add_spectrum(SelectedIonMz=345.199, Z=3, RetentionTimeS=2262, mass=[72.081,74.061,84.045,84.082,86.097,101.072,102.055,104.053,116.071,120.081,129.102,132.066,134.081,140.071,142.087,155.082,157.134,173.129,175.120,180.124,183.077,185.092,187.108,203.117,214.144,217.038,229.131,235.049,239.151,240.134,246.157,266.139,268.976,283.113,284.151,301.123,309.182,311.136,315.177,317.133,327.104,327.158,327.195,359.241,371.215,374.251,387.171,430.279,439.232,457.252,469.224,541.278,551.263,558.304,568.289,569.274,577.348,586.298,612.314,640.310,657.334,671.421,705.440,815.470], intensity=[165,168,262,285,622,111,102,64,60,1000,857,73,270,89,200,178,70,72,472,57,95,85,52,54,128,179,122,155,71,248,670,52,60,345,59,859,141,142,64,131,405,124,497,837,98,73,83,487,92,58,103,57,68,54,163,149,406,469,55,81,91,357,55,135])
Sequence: EAQKFALAR
Assignment confidence: firm
Not ruled out: none found
PTMs: none; Chemical formula: C46H76N14O13; Bond coverage: 6 of 8; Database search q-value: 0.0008; Source protein: Transmembrane protein 177 (TMEM177, Q53S58); Location: 148-156; Precursor neutral mass: 1032.575 Da
Peak identities:
- 175.120: y1
- 246.157: y2
- 359.241: y3
- 180.124: y3(2+)
- 430.279: y4
- 577.348: y5
- 705.440: y6
- 229.131: y2-NH3
- 183.077: b2-H2O
- 311.136: b3-H2O
- 439.232: b4-H2O
- 586.298: b5-H2O
- 657.334: b6-H2O
- 102.055: a1
- 84.045: E-H2O immonium
- 84.082: K-NH3 immonium
- 86.097: L/I immonium
- 101.072: Q immonium
- 120.081: F immonium

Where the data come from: Species: Homo sapiens. Conditions of this sample: extract: MHC class I immunoprecipitated peptides. The peptides were not produced by a protease digestion step. Acquisition was done on orbitrap.